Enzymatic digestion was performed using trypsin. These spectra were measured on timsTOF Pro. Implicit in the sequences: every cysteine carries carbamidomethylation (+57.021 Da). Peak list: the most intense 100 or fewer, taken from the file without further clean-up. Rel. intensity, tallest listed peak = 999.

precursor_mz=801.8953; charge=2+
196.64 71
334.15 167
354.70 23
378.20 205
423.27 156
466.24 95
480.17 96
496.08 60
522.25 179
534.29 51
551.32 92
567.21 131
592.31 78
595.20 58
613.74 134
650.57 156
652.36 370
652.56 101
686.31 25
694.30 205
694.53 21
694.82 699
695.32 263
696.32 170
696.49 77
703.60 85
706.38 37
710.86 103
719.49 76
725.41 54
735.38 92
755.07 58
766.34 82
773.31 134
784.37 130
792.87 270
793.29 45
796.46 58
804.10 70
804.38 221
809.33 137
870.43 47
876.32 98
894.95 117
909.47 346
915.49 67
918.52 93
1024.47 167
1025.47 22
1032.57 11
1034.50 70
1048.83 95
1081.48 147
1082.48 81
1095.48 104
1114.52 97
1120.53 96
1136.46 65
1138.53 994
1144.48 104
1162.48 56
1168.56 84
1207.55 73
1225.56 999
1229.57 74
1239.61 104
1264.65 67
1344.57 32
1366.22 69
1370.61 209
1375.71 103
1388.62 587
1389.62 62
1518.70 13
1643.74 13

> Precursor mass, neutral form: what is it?
Mass (neutral) 1601.776 Da, computed as (m/z − 1.00728) × 2.

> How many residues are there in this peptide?
Residue count: 15.

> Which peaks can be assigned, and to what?
551.32,y4
652.36,y5 +T
909.47,y8 +DAA
1138.53,y11 +GGD
1225.56,y12 +S
1388.62,y13 +Y
694.82,y13^2+
378.20,b3 +TIY
522.25,b5 +SG
694.30,b7 +GD
809.33,b8 +D
534.29,y4-17
706.38,y6-17
1120.53,y11-18
1207.55,y12-18
1370.61,y13-18
686.31,y13-17^2+
792.87,prec-18^2+
695.32,y13^2+ 13C
1389.62,y13 13C

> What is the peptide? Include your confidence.
TIYSGGDDAATQYLK 0.90

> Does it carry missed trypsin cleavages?
No site was missed.

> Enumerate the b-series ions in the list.
b3, b5, b7 and b8.

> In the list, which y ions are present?
y4, y5, y8, y11, y12 and y13.

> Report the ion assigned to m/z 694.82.
The annotation at m/z 694.82 is y13^2+, which stands for the last 13 residues (YSGGDDAATQYLK), charge 2+.